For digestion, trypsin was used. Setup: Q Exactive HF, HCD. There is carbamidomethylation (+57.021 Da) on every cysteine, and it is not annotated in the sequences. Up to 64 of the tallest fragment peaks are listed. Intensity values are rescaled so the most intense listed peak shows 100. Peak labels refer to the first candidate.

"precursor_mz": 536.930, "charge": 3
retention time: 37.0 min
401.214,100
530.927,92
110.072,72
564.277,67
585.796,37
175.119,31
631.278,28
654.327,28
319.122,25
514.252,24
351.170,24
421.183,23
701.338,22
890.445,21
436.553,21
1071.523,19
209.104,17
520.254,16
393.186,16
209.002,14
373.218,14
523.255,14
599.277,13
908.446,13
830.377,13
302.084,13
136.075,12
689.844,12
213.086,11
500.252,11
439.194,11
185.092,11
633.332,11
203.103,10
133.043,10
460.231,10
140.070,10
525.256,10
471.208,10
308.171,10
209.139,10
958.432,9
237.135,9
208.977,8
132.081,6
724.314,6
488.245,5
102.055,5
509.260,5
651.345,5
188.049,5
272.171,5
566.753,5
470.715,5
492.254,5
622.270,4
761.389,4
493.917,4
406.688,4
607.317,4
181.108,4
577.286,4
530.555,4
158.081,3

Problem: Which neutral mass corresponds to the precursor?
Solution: The value is 1607.768 Da, the product of (m/z − 1.00728) and 3.

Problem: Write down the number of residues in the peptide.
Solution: It contains 13 residues.

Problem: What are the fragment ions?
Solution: 175.119 -> y1 +R; 401.214 -> y3 +PE; 564.277 -> y4 +Y; 701.338 -> y5 +H; 351.170 -> y5^2+; 830.377 -> y6 +E; 958.432 -> y7 +Q; 1071.523 -> y8 +L; 585.796 -> y9^2+ +V; 654.327 -> y10^2+ +H; 436.553 -> y10^3+; 689.844 -> y11^2+ +A; 460.231 -> y11^3+; 493.917 -> y12^3+ +T; 439.194 -> b4; 651.345 -> b6 +VL; 908.446 -> b8 +QE; 523.255 -> b9^2+ +H; 406.688 -> y6-H2O^2+; 470.715 -> y7-H2O^2+; 471.208 -> y7-NH3^2+; 577.286 -> y9-NH3^2+; 213.086 -> b2-H2O; 421.183 -> b4-H2O; 520.254 -> b5-H2O; 633.332 -> b6-H2O; 761.389 -> b7-H2O; 890.445 -> b8-H2O; 514.252 -> b9-H2O^2+; 102.055 -> a1; 203.103 -> a2; 530.927 -> precursor-H2O^3+; 181.108 -> int(AH-CO); 209.104 -> int(AH); 209.139 -> int(HV-CO); 237.135 -> int(HV); 308.171 -> int(AHV); 110.072 -> immonium H; 136.075 -> immonium Y

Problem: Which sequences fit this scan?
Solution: ETAHVLQEHYPER
Certainty: 99%